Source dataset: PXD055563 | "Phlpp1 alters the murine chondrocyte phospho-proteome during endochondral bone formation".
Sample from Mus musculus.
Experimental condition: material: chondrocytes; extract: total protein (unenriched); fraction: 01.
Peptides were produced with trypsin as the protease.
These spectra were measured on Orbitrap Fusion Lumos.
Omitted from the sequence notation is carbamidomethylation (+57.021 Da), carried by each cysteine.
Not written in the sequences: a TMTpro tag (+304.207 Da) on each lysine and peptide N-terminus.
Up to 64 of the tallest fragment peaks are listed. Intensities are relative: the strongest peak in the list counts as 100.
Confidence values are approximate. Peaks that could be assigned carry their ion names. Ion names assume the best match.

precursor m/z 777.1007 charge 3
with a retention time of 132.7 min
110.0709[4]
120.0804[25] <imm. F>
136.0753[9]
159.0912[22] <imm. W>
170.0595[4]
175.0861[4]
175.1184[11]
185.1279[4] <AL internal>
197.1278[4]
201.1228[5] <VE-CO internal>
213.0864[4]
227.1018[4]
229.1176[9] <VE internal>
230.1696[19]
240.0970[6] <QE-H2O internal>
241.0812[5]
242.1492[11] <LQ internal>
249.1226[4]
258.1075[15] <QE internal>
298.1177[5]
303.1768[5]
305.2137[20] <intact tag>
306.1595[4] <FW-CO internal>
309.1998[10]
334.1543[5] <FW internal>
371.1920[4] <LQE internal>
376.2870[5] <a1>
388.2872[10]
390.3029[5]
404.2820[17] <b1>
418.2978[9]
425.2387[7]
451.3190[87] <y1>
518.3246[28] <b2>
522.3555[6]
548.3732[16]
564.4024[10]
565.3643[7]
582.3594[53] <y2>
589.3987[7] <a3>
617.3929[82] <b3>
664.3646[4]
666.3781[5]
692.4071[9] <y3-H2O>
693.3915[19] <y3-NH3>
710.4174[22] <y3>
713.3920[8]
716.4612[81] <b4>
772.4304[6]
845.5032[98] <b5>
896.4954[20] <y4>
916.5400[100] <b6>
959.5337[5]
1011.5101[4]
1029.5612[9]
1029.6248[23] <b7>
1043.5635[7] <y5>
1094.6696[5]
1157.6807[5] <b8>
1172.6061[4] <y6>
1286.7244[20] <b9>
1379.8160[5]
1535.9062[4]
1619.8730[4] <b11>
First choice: VNVVEALQEFWQMK
Match confidence: 0.99
Modified residues: only the fixed ones
Formula: C95[13C]14H171N21[15N]4O28S
Mass error: +0.2 ppm
Bonds covered: 13 of 13
Source protein: LIX1-like protein (Lix1l, Q8BQ89)
Measured neutral mass: 2328.280 Da
Residues the ladder does not order: none